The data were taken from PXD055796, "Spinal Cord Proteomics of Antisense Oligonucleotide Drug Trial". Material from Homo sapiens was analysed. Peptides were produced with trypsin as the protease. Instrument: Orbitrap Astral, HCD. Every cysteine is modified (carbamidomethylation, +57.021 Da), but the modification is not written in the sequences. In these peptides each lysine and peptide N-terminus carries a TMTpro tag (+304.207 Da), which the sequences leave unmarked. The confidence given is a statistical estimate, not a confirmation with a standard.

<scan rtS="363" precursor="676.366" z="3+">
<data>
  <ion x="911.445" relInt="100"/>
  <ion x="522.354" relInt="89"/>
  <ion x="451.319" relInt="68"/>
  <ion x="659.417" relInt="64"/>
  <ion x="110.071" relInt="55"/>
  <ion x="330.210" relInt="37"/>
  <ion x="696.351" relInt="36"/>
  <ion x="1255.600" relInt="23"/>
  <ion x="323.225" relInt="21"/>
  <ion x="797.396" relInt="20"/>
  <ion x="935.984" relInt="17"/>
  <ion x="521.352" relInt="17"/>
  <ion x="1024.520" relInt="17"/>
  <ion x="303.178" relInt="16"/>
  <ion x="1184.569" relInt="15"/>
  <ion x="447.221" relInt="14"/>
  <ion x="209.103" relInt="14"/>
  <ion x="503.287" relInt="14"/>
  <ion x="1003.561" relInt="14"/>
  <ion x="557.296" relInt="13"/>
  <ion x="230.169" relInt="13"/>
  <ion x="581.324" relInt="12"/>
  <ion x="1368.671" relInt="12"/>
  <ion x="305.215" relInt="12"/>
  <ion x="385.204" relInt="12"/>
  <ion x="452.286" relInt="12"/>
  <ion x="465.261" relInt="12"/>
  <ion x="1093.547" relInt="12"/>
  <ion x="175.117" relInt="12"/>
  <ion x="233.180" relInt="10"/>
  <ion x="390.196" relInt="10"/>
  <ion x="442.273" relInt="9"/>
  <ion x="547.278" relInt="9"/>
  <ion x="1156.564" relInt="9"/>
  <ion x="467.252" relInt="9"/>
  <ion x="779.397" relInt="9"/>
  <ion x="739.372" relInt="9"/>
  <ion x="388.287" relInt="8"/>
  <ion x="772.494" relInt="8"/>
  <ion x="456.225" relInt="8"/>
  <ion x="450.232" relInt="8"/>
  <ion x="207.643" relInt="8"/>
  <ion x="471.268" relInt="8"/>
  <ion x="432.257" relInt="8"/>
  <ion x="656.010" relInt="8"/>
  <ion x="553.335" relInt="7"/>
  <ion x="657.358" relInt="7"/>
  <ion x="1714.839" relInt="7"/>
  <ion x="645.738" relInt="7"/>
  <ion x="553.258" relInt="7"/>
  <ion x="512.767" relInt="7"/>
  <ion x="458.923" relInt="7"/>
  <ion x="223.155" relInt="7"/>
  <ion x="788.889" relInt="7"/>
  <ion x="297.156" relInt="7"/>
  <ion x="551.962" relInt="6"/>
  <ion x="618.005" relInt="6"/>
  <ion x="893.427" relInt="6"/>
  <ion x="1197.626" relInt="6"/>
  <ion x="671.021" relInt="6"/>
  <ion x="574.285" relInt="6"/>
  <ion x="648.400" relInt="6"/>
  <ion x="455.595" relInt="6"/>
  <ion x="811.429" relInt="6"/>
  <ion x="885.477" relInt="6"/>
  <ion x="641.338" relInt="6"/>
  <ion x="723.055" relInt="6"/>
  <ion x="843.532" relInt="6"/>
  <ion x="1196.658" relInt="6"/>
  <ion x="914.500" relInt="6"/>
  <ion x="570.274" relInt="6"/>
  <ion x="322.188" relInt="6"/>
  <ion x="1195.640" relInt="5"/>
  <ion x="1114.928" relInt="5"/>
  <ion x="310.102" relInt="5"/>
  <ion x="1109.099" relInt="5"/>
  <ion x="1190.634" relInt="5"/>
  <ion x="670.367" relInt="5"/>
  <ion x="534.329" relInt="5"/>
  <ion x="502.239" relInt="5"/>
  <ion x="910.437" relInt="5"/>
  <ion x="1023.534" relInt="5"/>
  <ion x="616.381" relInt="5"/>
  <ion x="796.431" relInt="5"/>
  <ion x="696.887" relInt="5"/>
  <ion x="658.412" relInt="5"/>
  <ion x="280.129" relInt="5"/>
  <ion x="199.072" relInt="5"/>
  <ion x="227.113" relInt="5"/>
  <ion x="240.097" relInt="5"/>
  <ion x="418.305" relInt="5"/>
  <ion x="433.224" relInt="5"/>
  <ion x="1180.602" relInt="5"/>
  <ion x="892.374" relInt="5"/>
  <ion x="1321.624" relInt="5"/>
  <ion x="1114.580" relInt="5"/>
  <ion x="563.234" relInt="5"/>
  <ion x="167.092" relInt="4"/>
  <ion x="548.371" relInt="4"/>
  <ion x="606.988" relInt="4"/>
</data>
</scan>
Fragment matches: 110.07 -> imm(H) | 209.10 -> internal HA | 305.22 -> tag ion | 322.19 -> internal AIH | 330.21 -> y3^2+ | 451.32 -> y1 | 452.29 -> b1 | 522.35 -> y2 | 553.34 -> a2 | 581.32 -> b2 | 657.36 -> y9-H2O^2+ | 659.42 -> y3 | 670.37 -> parent-H2O^3+ | 696.35 -> b3 | 772.49 -> y4 | 779.40 -> b4-H2O | 788.89 -> b11^2+ | 797.40 -> b4 | 843.53 -> y5 | 893.43 -> b5-H2O | 911.45 -> b5 | 1003.56 -> y6 | 1024.52 -> b6 | 1156.56 -> a7 | 1184.57 -> b7 | 1255.60 -> b8 | 1368.67 -> b9
Candidates, best first:
  FEDTNLCAIHAK | near certain
Modifications: only the fixed ones
Chemical formula: C77[13C]14H145N19[15N]4O26S
Monoisotopic mass: 2026.0803 Da
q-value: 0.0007
Order taken from the database: none